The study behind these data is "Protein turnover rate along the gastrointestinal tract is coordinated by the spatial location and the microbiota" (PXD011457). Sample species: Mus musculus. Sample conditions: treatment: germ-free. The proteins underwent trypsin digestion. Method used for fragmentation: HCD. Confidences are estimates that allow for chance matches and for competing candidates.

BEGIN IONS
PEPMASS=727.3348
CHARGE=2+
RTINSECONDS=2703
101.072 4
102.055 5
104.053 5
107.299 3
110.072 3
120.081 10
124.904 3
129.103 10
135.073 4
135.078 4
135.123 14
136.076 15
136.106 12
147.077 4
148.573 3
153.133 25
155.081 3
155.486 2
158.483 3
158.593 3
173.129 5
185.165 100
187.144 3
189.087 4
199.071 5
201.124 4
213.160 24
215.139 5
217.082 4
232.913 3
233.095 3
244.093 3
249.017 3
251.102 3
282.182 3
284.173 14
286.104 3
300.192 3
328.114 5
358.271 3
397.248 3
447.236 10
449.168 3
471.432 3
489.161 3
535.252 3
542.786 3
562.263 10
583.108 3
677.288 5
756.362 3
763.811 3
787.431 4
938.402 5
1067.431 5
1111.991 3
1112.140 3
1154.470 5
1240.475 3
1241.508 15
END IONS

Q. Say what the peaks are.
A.
m/z 185.165: a2
m/z 153.133: y1
m/z 213.160: b2
m/z 136.076: imm(Y)
m/z 1241.508: y10
m/z 135.123: y1-H2O
m/z 284.173: y2
m/z 136.106: y1-NH3
m/z 562.263: y4
m/z 120.081: imm(F)
m/z 447.236: y3
m/z 104.053: imm(M)
m/z 677.288: y5
m/z 199.071: int. SE-H2O
m/z 102.055: imm(E)
m/z 1154.470: y9
m/z 1067.431: y8
m/z 938.402: y7
m/z 217.082: int. SE
m/z 189.087: int. SE-CO
m/z 300.192: b3
m/z 244.093: int. EN
m/z 282.182: b3-H2O

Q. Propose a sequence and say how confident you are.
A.
#1 LVSSENFDDYMK[Label:13C(6)]: confident, 99%

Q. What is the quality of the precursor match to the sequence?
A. The expected m/z is 727.3342, making the error +0.8 ppm.

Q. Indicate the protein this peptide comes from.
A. Fatty acid-binding protein, adipocyte (Fabp4, P04117), residues 11 to 22.